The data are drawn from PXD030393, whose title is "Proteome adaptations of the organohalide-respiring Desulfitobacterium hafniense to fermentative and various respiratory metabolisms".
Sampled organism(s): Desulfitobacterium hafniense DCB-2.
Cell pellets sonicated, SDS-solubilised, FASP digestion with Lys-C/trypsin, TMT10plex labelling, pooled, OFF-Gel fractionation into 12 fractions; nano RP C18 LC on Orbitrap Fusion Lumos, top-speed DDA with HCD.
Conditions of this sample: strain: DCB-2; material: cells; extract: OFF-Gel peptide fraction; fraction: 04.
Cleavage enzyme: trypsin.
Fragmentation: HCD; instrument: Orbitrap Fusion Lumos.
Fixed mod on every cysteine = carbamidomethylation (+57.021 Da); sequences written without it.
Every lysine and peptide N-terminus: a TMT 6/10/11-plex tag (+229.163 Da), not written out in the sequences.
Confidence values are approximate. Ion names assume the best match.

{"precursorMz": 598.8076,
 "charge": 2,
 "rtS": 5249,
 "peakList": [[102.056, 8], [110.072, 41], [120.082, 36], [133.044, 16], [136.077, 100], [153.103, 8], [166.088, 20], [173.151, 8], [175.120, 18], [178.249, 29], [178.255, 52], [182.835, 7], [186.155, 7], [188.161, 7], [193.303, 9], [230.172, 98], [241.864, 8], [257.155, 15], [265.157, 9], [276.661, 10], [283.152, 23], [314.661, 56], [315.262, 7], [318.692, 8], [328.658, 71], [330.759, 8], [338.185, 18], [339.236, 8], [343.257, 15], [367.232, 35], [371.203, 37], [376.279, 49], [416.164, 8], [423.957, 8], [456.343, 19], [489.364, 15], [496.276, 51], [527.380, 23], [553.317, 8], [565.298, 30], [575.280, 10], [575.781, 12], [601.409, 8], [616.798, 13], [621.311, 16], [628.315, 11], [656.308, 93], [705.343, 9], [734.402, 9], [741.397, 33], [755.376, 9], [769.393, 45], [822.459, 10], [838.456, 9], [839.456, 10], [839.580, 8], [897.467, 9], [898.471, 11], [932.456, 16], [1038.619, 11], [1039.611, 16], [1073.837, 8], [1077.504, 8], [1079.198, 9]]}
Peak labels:
m/z 102.056: imm. E
m/z 110.072: imm. H
m/z 120.082: imm. F
m/z 133.044: imm. C(cam)
m/z 136.077: imm. Y
m/z 166.088: y(1)+
m/z 230.172: tag ion
m/z 265.157: y(2)+
m/z 339.236: a(1)+
m/z 367.232: b(1)+
m/z 496.276: b(2)+
m/z 628.315: a(3)+
m/z 656.308: b(3)+
m/z 741.397: a(4)+
m/z 769.393: b(4)+
m/z 932.456: b(5)+
Candidates:
1. HECIYVF (firm, 98%)
Mods: only the fixed ones | Monoisotopic mass: 1195.5899 Da | Intensity explained: 44% | Bond coverage: 6 of 6 | Organism: Desulfitobacterium hafniense | Neutral mass: 1195.601 Da | Order taken from the database: none